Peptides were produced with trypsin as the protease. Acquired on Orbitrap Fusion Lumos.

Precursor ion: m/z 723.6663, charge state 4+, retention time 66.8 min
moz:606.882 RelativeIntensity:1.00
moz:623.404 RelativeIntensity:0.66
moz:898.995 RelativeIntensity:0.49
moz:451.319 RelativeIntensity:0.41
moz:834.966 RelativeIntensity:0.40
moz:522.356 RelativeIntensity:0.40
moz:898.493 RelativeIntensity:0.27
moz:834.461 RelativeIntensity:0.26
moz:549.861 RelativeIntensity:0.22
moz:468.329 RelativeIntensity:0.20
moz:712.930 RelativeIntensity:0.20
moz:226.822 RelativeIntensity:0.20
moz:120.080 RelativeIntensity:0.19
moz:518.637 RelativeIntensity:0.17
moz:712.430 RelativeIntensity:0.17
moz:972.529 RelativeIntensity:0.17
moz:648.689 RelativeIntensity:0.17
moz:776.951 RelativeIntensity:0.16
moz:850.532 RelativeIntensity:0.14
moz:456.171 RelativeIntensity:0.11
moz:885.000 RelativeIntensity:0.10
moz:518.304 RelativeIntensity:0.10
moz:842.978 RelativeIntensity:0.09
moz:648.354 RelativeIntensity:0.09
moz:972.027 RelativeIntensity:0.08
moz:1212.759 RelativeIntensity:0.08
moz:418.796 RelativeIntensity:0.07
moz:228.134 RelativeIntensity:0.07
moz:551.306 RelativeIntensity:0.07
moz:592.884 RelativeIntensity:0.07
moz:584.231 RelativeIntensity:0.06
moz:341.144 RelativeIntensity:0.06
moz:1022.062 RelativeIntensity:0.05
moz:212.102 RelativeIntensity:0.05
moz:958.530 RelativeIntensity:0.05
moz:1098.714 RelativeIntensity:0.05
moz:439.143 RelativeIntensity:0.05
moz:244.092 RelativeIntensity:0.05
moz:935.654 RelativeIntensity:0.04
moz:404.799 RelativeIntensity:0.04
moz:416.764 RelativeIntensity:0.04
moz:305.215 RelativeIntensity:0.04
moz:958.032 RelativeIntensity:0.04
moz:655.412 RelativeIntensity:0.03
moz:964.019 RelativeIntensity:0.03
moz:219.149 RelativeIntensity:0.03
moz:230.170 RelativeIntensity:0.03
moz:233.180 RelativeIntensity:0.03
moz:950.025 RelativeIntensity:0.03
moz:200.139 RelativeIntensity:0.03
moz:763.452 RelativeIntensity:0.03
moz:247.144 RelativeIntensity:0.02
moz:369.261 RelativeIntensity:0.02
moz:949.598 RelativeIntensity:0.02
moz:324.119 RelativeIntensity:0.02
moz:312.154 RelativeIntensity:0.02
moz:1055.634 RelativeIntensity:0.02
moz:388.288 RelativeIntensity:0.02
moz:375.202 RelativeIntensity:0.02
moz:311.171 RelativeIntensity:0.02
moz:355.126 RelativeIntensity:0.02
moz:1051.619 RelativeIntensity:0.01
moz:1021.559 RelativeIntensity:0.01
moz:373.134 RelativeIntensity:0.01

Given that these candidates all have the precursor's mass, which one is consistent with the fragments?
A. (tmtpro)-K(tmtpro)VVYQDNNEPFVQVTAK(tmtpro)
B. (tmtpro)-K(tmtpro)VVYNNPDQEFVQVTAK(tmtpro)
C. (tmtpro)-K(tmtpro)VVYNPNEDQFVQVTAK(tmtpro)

C; (tmtpro)-K(tmtpro)VVYNPNEDQFVQVTAK(tmtpro). Ion types: b and y; matched: 14 for A, 17 for B and 20 for C.

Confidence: 0.99
Ions assigned:
| m/z | ion |
|---|---|
| 120.080 | immonium F |
| 200.139 | int. VQ-CO |
| 212.102 | int. NP |
| 219.149 | int. FV-CO |
| 228.134 | int. VQ |
| 244.092 | int. NE |
| 247.144 | int. FV |
| 305.215 | intact tag |
| 341.144 | int. PNE |
| 355.126 | int. EDQ-H2O |
| 369.261 | b1++ |
| 373.134 | int. EDQ |
| 375.202 | int. QFV |
| 416.764 | y5-H2O++ |
| 418.796 | b2++ |
| 451.319 | y1 |
| 456.171 | int. PNED |
| 468.329 | b3++ |
| 522.356 | y2 |
| 549.861 | b4++ |
| 584.231 | int. PNEDQ |
| 606.882 | b5++ |
| 623.404 | y3 |
| 655.412 | b6++ |
| 712.430 | b7++ |
| 712.930 | b7++ 13C |
| 776.951 | b8++ |
| 834.461 | b9++ |
| 834.966 | b9++ 13C |
| 850.532 | y5 |
| 898.493 | b10++ |
| 898.995 | b10++ 13C |
| 935.654 | b3 |
| 949.598 | y6 |
| 972.027 | b11++ |
| 972.529 | b11++ 13C |
| 1021.559 | b12++ |
| 1098.714 | b4 |
| 1212.759 | b5 |